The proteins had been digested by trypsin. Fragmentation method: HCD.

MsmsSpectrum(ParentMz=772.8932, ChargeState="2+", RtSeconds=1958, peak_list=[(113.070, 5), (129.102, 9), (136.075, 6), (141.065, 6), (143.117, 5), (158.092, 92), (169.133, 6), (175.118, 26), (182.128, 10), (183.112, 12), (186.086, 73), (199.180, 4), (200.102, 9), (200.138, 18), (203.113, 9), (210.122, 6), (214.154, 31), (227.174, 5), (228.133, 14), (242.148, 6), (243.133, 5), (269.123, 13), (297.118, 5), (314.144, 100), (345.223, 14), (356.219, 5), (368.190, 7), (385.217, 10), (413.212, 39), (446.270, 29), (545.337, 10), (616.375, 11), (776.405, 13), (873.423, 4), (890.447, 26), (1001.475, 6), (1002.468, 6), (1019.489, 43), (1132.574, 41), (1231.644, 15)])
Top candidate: (cam)-GAQVIENC(cam)AVTGIR
Assignment confidence: 0.75
Competing matches: something unlisted - 0.25
Fragment ions: 158.09 -> a2, 175.12 -> y1, 186.09 -> b2, 200.10 -> AQ internal, 200.14 -> QV-CO internal, 228.13 -> QV internal, 243.13 -> IE internal, 297.12 -> b3-NH3, 314.14 -> b3, 345.22 -> y3, 385.22 -> a4, 413.21 -> b4, 446.27 -> y4, 545.34 -> y5, 616.38 -> y6, 776.41 -> y7, 873.42 -> y8-NH3, 890.45 -> y8, 1001.48 -> y9-H2O, 1002.47 -> y9-NH3, 1019.49 -> y9, 1132.57 -> y10, 1231.64 -> y11